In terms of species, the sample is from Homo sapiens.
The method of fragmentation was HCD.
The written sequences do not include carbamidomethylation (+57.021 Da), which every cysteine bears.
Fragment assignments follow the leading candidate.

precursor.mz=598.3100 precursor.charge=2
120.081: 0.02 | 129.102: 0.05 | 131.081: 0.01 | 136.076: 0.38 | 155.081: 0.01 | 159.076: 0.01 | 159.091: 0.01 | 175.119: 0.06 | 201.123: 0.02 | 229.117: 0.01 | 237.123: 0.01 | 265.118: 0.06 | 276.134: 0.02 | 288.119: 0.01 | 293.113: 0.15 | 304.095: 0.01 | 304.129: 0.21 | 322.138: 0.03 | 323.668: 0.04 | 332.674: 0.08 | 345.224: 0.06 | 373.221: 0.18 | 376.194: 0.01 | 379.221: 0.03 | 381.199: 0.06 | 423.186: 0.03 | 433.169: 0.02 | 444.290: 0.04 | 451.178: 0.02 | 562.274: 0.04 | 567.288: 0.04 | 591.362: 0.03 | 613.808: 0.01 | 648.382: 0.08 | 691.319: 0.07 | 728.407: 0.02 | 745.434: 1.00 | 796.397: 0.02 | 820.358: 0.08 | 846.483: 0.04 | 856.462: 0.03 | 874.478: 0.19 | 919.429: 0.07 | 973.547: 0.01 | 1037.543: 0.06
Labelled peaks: imm(F) (120.081) | a2 (131.081) | imm(Y) (136.076) | internal PG (155.081) | b2 (159.076) | y1 (175.119) | internal TY-CO (237.123) | internal TY (265.118) | internal YE (293.113) | b3-H2O (304.129) | b3 (322.138) | y3 (345.224) | y7++ (373.221) | a4 (423.186) | b4-H2O (433.169) | y4 (444.290) | b4 (451.178) | y5 (591.362) | y6 (648.382) | y7-NH3 (728.407) | y7 (745.434) | y8-H2O (856.462) | y8 (874.478) | y9 (1037.543)
Candidate sequences: {"GTYEPGFVGIR": "99%"}
Modified residues: none; Elemental formula: C55H82N14O16; Calculated mass: 1194.6033 Da; Precursor mass error: +1.8 ppm; Explained intensity: 78%; Bonds covered: 8 of 10; Precursor neutral mass: 1194.605 Da; Order not fixed by the main ion series: G1-T2, G9-I10